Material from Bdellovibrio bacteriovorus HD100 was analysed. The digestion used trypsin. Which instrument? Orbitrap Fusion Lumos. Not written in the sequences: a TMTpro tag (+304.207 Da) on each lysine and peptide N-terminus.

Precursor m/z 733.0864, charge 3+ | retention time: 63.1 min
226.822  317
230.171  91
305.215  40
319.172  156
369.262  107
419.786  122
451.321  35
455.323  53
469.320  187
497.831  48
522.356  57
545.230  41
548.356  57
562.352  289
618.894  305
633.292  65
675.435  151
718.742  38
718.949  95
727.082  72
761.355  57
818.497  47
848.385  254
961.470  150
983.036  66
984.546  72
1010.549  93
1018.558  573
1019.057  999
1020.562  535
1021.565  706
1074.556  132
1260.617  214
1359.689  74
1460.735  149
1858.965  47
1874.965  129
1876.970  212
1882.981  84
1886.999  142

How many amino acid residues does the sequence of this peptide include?
Length: 15 residues.

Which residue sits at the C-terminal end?
Arginine (R).

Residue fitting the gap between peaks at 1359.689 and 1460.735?
Subtraction gives 101.046, which matches the residue mass of threonine (T) (101.048).

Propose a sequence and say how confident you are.
KTVGELLSQANEGSR
Chance of being right: 99%

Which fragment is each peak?
whole tag at 305.22, y3 at 319.17, b1 2+ at 369.26, b2 2+ at 419.79, b3 2+ at 469.32, b4 2+ at 497.83, y5-NH3 at 545.23, b5 2+ at 562.35, b6 2+ at 618.89, y6 at 633.29, b7 2+ at 675.44, b8 2+ at 718.95, precursor-H2O 3+ at 727.08, y7 at 761.36, b10 2+ at 818.50, y8 at 848.39, y9 at 961.47, y10 at 1074.56, y12 at 1260.62, y13 at 1359.69, y14 at 1460.74

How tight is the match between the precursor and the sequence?
theoretical_mz=733.0859; error=+0.7 ppm.

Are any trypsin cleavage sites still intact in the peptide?
It contains 1, located after K1.